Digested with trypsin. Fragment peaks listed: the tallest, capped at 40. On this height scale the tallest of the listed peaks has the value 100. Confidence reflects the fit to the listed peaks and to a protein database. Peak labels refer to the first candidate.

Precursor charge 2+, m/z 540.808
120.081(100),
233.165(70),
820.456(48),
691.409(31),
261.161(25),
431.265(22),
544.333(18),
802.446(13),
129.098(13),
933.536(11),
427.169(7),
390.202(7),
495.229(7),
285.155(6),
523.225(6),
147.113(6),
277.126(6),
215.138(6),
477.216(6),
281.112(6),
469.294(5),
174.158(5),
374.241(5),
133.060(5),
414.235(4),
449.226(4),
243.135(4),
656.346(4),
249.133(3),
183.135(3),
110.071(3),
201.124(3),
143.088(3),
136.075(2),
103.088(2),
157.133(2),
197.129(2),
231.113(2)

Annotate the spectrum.
147.113: y1 | 374.241: y3 | 431.265: y4 | 691.409: y6 | 820.456: y7 | 933.536: y8 | 261.161: b2 | 390.202: b3 | 414.235: y4-NH3 | 802.446: y7-H2O | 233.165: a2 | 215.138: int LE-CO | 243.135: int LE | 285.155: int IGN | 120.081: immonium F

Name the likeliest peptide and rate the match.
FLEFIGNLK
Match probability: 99%

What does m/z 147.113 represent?
The peak at m/z 147.113 comes from y1, that is, the last residue (K), charge 1+.